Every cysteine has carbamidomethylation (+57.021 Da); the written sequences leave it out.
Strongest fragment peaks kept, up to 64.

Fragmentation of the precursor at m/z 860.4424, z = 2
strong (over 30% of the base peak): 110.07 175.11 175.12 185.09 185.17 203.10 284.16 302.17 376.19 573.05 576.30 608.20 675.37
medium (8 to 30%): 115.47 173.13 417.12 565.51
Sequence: TTVLTDDGELVSLSNR (90%)
Modifications: none | Calculated mass: 1718.8687 Da | Mass error: +0.9 ppm | Cleavages seen: 6 of 15 | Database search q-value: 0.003 | Residues whose order the peaks leave open: L4-L10, S12-L13, S14-N15
Ions assigned: a2 175.11, y1 175.12, b2-H2O 185.09, b2 203.10, b3-H2O 284.16, b3 302.17, y3 376.19, int. DDGE 417.12, y5 576.30, y6 675.37

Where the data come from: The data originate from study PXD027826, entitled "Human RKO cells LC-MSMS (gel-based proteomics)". Identification of proteins interacting with PD-L1 in human RKO colorectal cancer cells, to find trafficking regulators of PD-L1. PD-L1 was immunoprecipitated from cell lysate, with IgG immunoprecipitation as a negative control, and the precipitates were analysed by gel-based LC-MS/MS. Recorded for this sample: organism: Homo sapiens; strain: RKO; material: cell lysate; treatment: IgG control pull-down; extract: immunoprecipitate, in-gel tryptic digest. Cleaved with trypsin. Fragmentation was carried out by HCD, with LTQ Orbitrap Elite as the instrument.